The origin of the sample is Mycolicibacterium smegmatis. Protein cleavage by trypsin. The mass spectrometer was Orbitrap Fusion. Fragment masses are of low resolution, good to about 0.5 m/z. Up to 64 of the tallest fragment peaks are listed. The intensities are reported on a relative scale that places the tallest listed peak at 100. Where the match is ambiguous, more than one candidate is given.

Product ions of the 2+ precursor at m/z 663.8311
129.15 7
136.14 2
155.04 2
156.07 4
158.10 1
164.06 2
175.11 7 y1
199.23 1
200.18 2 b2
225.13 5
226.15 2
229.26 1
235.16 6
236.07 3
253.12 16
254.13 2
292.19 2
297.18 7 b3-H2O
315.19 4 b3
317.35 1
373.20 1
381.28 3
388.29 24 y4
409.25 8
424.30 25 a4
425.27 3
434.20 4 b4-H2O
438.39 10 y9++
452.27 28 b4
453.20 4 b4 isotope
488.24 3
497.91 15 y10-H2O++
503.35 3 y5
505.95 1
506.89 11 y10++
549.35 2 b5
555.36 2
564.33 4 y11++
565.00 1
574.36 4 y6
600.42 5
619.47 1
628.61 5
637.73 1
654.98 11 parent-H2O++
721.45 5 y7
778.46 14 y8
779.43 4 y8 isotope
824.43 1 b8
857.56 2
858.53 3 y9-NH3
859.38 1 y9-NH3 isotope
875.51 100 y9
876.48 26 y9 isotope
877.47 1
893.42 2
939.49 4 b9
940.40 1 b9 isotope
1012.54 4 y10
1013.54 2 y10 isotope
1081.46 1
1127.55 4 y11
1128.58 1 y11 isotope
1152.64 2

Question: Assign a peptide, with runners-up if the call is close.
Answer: AKDHPGFADAAAR (very strong)

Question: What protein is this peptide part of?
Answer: Galactofuranosyltransferase GlfT2 (glfT2, A0R628), residues 216 to 228.

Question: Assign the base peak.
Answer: The ion at m/z 875.51 is y9, corresponding to the last 9 residues (PGFADAAAR), charge 1+.

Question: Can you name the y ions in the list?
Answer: y1, y4, y5, y6, y7, y8, y9, y10 and y11.